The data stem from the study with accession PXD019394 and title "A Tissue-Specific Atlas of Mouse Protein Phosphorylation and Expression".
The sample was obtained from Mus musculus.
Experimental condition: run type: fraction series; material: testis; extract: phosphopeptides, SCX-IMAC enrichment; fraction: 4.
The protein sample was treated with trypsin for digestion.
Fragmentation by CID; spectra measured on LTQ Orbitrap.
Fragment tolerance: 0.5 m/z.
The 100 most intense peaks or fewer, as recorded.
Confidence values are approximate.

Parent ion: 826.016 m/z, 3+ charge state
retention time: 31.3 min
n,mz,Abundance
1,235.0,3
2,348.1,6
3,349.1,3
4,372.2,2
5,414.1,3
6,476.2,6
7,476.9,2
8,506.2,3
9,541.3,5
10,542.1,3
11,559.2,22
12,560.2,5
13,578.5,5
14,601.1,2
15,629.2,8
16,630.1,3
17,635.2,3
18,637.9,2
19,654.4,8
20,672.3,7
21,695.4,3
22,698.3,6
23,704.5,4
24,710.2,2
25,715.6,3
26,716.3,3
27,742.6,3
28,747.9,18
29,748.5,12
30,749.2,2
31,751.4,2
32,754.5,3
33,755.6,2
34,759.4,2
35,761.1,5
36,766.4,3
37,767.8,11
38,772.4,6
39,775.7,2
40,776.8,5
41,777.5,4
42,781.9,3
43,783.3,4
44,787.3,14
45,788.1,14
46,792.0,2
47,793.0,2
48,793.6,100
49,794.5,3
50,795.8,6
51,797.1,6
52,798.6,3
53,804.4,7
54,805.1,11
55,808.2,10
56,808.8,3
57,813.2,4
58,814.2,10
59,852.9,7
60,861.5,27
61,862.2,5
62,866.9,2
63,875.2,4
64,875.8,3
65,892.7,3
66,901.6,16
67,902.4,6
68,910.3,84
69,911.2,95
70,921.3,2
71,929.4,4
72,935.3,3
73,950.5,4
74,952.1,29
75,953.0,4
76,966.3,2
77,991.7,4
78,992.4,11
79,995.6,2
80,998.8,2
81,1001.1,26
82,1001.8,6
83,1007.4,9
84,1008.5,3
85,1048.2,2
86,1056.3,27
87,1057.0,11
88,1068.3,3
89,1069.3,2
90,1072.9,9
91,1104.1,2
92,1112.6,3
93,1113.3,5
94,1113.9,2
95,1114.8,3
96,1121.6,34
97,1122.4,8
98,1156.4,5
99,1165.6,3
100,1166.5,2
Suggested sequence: SM(+15.99)LQT(+79.97)PPDQNLSGSKS(+79.97)PC(+57.02)PQK 0.70; alternatively SM(+15.99)LQT(+79.97)PPDQNLSGS(+79.97)KSPC(+57.02)PQK 0.25; alternatively SM(+15.99)LQT(+79.97)PPDQNLS(+79.97)GSKSPC(+57.02)PQK 0.05
Same sequence; the site is what is uncertain.
Organism: Mus musculus
Ions assigned under the best match: {"793.6": "p-H3PO4(3+)", "910.3": "y16(2+)", "1121.6": "y19(2+)", "952.1": "y17-H3PO4(2+)", "861.5": "y16-H3PO4(2+)", "1001.1": "y17(2+)", "559.2": "b5-H3PO4", "901.6": "y16-H2O(2+)", "767.8": "b14-H2O(2+)", "476.2": "b4", "348.1": "b3", "698.3": "y6-H3PO4", "560.2": "b5-H3PO4 iso1", "235.0": "b2", "1068.3": "y9", "966.3": "b8", "372.2": "y3", "792.0": "b15-H3PO4(2+)"}